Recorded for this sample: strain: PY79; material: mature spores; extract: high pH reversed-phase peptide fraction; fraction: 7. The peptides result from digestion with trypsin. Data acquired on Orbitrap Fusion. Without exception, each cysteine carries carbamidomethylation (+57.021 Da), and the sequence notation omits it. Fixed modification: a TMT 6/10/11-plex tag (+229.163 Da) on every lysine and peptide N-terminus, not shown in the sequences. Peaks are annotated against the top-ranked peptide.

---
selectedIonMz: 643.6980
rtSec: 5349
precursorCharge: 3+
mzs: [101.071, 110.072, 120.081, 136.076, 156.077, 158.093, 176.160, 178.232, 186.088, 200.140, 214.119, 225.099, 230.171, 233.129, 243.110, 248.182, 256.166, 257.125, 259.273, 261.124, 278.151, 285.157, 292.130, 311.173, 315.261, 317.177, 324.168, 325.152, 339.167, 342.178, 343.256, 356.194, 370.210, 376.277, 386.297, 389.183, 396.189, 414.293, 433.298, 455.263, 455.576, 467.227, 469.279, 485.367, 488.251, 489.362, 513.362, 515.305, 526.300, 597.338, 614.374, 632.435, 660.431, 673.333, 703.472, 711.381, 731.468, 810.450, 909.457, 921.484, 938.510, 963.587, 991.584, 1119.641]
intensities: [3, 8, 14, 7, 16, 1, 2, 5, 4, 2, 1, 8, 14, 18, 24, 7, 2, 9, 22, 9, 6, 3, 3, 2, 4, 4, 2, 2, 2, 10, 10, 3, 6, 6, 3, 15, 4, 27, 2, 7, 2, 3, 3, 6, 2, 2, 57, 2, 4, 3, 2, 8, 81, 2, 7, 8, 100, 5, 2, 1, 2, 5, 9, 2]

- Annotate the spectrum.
  * 156.077 = y1 +H
* 243.110 = y2 +S
* 342.178 = y3 +V
* 455.263 = y4 +L
* 526.300 = y5 +A
* 597.338 = y6 +A
* 711.381 = y7 +N
* 356.194 = y7 2+
* 810.450 = y8 +V
* 938.510 = y9 +Q
* 343.256 = b1 +L
* 414.293 = b2 +A
* 513.362 = b3 +V
* 660.431 = b4 +F
* 731.468 = b5 +A
* 991.584 = b7 +PY
* 1119.641 = b8 +Q
* 225.099 = y2-H2O
* 324.168 = y3-H2O
* 921.484 = y9-NH3
* 315.261 = a1
* 386.297 = a2
* 485.367 = a3
* 632.435 = a4
* 703.472 = a5
* 963.587 = a7
* 158.093 = int(NA-CO)
* 186.088 = int(NA)
* 214.119 = int(VN)
* 233.129 = int(PY-CO)
* 256.166 = int(AAL)
* 257.125 = int(NAA)
* 261.124 = int(PY)
* 285.157 = int(VNA)
* 292.130 = int(YQ)
* 370.210 = int(NAAL)
* 389.183 = int(PYQ)
* 488.251 = int(PYQV)
* 673.333 = int(PYQVNA)
* 101.071 = imm(Q)
* 110.072 = imm(H)
* 120.081 = imm(F)
* 136.076 = imm(Y)
* 230.171 = cleaved tag

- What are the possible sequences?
  LAVFAPYQVNAALVSH
Probability: 99%
Also possible: none in contention

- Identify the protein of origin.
  Ornithine carbamoyltransferase (argF, P18186), residues 245 to 260.

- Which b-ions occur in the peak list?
  b1, b2, b3, b4, b5, b7 and b8.

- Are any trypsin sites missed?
  Count: 0.

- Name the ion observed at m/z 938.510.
  m/z 938.510, ion y9, the last 9 residues (QVNAALVSH), charge 1+.